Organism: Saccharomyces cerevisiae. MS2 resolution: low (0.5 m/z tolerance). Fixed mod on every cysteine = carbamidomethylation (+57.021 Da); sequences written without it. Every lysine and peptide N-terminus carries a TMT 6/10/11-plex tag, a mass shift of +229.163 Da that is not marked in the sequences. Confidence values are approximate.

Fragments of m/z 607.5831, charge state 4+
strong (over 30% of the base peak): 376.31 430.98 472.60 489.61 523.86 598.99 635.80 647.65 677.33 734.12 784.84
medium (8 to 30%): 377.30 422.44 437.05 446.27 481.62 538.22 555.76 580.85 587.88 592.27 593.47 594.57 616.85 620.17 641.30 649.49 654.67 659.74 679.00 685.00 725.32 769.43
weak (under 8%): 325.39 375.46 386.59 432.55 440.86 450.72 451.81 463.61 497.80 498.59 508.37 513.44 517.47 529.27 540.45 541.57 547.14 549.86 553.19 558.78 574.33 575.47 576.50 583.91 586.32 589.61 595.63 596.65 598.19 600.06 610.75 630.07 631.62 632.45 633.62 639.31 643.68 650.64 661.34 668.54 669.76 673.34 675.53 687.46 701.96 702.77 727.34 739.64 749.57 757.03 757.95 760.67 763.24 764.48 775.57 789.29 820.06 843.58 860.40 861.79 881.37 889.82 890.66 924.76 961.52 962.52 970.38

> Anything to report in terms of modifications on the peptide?
Modifications to report: none.

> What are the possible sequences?
DSTTGKFVGDTPNCLK
Estimated confidence: high

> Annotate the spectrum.
376.31 y1+ | 489.61 y2+ | 649.49 y3+ | 430.98 y5++ | 616.85 y9++ | 647.65 b8++ | 734.12 b10++ | 784.84 b11++ | 377.30 y1+ iso1 | 650.64 y3+ iso1

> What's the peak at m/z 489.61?
m/z 489.61 is due to y2+, that is, the last 2 residues (LK), charge 1+.

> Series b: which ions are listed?
b8, b10 and b11.

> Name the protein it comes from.
Phosphate system positive regulatory protein PHO81 (PHO81, P17442), residues 1072 to 1087.